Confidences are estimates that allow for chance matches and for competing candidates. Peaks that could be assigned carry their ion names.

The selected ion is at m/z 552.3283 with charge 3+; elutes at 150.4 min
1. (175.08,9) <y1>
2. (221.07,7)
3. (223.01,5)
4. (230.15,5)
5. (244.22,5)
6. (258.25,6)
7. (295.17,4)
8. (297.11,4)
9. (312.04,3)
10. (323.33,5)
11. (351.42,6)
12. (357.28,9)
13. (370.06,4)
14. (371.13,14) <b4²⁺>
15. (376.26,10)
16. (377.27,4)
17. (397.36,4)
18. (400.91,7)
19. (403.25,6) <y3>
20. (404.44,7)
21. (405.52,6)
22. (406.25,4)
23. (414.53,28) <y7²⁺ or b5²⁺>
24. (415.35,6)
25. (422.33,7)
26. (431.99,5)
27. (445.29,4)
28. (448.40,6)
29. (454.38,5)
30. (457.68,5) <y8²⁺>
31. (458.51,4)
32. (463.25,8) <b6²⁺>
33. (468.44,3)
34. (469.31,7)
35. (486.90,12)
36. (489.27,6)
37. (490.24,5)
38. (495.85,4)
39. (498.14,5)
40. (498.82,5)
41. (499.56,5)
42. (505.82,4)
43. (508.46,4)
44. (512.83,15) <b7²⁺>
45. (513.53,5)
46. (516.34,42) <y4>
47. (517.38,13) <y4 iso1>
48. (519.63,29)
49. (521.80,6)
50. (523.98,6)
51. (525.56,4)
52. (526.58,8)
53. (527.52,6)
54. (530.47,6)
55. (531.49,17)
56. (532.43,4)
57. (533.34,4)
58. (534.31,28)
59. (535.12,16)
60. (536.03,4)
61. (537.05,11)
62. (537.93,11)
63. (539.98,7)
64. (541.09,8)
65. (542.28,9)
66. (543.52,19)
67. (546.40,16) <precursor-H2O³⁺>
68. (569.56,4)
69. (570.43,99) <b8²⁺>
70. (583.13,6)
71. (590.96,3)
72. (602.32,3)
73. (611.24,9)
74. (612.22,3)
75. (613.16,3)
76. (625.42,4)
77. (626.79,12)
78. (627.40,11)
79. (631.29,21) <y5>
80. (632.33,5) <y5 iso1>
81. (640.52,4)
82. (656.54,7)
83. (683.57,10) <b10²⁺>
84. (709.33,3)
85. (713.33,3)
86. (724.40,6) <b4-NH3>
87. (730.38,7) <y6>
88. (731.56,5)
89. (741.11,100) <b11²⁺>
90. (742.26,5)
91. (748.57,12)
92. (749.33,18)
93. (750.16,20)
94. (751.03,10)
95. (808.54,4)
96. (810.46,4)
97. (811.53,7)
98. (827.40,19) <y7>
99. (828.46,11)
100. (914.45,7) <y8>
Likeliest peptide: (tmt)-REILSPVDIIDR (high, 98%)
Formula: C70[13C]4H128N19[15N]O22
Error: +0.9 ppm
Explained intensity: 43%
Protein match: Phospholipid phosphatase 3 (Plpp3, Q99JY8)
Protein's organism: Mus musculus
Observed mass: 1653.963 Da

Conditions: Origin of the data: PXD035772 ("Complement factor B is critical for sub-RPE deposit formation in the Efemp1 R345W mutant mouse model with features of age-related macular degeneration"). Sample source (organism): Mus musculus. Proteins were digested with trypsin. The measurements used Orbitrap Fusion Lumos as the mass spectrometer and CID for fragmentation. MS2 resolution: low (0.5 m/z tolerance).